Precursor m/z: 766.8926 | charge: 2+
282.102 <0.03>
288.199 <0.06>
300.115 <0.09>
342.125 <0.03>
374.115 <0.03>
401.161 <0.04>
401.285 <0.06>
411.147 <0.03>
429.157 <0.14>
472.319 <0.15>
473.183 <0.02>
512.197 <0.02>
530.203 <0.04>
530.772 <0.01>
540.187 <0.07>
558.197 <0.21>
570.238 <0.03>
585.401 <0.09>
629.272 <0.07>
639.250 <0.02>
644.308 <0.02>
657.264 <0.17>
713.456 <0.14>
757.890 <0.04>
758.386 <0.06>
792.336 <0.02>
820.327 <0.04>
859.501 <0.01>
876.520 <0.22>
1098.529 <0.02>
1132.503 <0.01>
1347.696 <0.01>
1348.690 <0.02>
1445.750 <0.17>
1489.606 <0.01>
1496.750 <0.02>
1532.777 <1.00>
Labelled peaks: 288.199 -> y2+, 401.285 -> y3+, 472.319 -> y4+, 585.401 -> y5+, 713.456 -> y6+, 876.520 -> y7+, 1348.690 -> y11+, 1445.750 -> y12+, 300.115 -> b3+, 429.157 -> b4+, 558.197 -> b5+, 657.264 -> b6+, 820.327 -> b7+, 1132.503 -> b10+, 859.501 -> y7-NH3+, 282.102 -> b3-H2O+, 411.147 -> b4-H2O+, 540.187 -> b5-H2O+, 639.250 -> b6-H2O+, 401.161 -> a4+, 530.203 -> a5+, 629.272 -> a6+, 792.336 -> a7+, 757.890 -> p-H2O++, 758.386 -> p-NH3++, 1532.777 -> p+, 342.125 -> int. PDE, 374.115 -> int. DEE, 473.183 -> int. DEEV, 570.238 -> int. PDEEV
Putative peptide: SPDEEVYQLALLR - 99%
Chemical formula: C68H109N17O23
Monoisotopic mass: 1531.7882 Da
Precursor mass error: -11.5 ppm
Bonds covered: 11 of 12
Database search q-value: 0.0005
Protein: Laccase BP76 (A0A0S3AND7)
Position in protein: 357-369
Peptide ends: one end was not made by the enzyme
Residues whose order the peaks leave open: L12-R13

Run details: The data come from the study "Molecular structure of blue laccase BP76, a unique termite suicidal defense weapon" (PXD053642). Derived from Neocapritermes taracua. The peptides result from digestion with trypsin. Instrument | timsTOF SCP.